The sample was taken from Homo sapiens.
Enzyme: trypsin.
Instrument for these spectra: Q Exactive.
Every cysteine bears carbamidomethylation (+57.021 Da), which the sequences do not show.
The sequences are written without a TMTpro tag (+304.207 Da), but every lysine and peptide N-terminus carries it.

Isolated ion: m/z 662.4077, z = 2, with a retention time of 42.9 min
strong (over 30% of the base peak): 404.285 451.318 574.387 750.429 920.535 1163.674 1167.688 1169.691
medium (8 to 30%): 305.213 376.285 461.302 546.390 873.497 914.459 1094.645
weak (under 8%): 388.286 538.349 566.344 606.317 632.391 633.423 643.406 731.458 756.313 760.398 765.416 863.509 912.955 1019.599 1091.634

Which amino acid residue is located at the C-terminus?
Lysine, K.

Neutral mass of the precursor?
1322.801 Da, i.e. (m/z − 1.00728) × 2.

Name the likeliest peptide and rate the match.
VGISPDK - firm

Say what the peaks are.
{"305.213": "cleaved tag", "376.285": "a1", "404.285": "b1", "451.318": "y1", "461.302": "b2", "546.390": "a3", "566.344": "y2", "574.387": "b3", "643.406": "b4-H2O", "750.429": "y4", "863.509": "y5", "873.497": "b6", "920.535": "y6"}

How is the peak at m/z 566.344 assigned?
The ion y2 gives the peak at m/z 566.344; it corresponds to the last 2 residues (DK), charge 1+.

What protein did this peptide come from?
Glycine--tRNA ligase (GARS1, P41250), residues 420 to 426.

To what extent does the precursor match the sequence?
m/z (calc) = 662.4100; error = -3.5 ppm.